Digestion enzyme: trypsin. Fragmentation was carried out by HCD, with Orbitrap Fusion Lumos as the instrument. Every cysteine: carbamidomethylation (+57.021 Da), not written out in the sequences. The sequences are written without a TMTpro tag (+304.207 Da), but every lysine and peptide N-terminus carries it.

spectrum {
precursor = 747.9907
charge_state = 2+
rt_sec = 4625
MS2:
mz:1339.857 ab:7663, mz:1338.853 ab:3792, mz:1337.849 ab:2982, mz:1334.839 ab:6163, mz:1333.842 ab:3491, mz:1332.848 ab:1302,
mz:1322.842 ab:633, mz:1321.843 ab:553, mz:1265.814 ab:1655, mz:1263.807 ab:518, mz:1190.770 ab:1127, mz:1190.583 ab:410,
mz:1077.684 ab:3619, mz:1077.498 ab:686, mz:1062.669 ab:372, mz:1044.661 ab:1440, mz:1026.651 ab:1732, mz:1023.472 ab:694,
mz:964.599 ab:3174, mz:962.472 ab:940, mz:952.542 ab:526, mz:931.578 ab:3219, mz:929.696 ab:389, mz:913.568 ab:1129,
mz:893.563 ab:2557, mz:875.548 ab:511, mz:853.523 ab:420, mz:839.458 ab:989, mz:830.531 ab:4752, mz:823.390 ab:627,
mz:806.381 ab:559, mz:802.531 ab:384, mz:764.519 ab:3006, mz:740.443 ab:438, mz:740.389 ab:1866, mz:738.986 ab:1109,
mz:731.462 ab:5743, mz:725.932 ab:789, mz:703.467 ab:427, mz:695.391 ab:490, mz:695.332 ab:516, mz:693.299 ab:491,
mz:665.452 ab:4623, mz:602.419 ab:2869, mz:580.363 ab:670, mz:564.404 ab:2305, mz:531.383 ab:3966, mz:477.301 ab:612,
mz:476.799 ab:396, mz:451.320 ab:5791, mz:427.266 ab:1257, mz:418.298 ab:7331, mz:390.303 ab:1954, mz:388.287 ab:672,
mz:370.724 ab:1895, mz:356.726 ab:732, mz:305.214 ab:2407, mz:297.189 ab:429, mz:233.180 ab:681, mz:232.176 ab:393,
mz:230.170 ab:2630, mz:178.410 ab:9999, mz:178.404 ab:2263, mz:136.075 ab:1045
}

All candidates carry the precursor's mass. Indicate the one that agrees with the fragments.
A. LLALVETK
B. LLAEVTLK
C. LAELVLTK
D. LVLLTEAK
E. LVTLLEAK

Answer B: LLAEVTLK.

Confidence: near certain
Peak annotations: y(1)+ (451.32), y(2)+ (564.40), y(3)+ (665.45), y(4)+ (764.52), y(5)+ (893.56), y(6)+ (964.60), y(7)+ (1077.68), b(1)+ (418.30), b(2)+ (531.38), b(3)+ (602.42), b(4)+ (731.46), b(5)+ (830.53), b(6)+ (931.58), b(7)+ (1044.66), y(5)-H2O+ (875.55), b(6)-H2O+ (913.57), b(7)-H2O+ (1026.65), a(1)+ (390.30), a(4)+ (703.47), a(5)+ (802.53), parent-H2O++ (738.99), intact tag (305.21)